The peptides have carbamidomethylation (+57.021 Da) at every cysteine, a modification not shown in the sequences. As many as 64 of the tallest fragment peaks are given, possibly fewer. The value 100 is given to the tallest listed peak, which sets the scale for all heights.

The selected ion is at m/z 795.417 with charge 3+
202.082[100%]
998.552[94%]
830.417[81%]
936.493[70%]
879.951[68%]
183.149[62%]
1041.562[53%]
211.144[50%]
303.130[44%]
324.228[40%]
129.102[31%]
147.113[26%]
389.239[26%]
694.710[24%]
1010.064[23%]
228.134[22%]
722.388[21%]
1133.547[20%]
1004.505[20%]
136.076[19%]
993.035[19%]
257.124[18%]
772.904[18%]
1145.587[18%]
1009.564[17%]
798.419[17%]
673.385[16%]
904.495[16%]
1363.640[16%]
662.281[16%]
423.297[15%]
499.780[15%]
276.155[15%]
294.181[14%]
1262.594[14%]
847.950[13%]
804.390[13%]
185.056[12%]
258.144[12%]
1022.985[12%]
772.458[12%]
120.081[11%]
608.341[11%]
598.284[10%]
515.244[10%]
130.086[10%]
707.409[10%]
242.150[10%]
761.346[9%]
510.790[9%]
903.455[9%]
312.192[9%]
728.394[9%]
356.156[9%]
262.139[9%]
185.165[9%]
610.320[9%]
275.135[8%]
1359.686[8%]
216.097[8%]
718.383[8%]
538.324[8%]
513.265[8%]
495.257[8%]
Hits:
- SNTPILVDGKDVM[Oxidation]PEVNAVLEK 50%
- SNTPIIVDGKDVM[Oxidation]PEVNAVLEK 50%
Leucine and isoleucine cannot be told apart here.
Neutral mass: 2383.229 Da
Peak annotations, taking the likeliest candidate:
147.113 y1
276.155 y2
389.239 y3
673.385 y6
772.458 y7
998.552 y9
499.780 y9²⁺
1145.587 y10
1359.686 y12
772.904 y14²⁺
830.417 y15²⁺
879.951 y16²⁺
936.493 y17²⁺
993.035 y18²⁺
1041.562 y19²⁺
694.710 y19³⁺
728.394 y20³⁺
202.082 b2
303.130 b3
513.265 b5
129.102 y1-H2O
130.086 y1-NH3
258.144 y2-H2O
798.419 y15-CH4SO²⁺
847.950 y16-CH4SO²⁺
904.495 y17-CH4SO²⁺
1009.564 y19-CH4SO²⁺
185.056 b2-NH3
495.257 b5-H2O
608.341 b6-H2O
707.409 b7-H2O
275.135 a3
183.149 internal-PI-CO
211.144 internal-PI
216.097 internal-NT
294.181 internal-TPI-H2O
312.192 internal-TPI
324.228 internal-PIL
423.297 internal-PILV
538.324 internal-PILVD
610.320 internal-PEVNAV
1010.064 y19-CH4SO²⁺ 13C

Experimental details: Protease: trypsin. Acquisition: HCD on Orbitrap Exploris 480.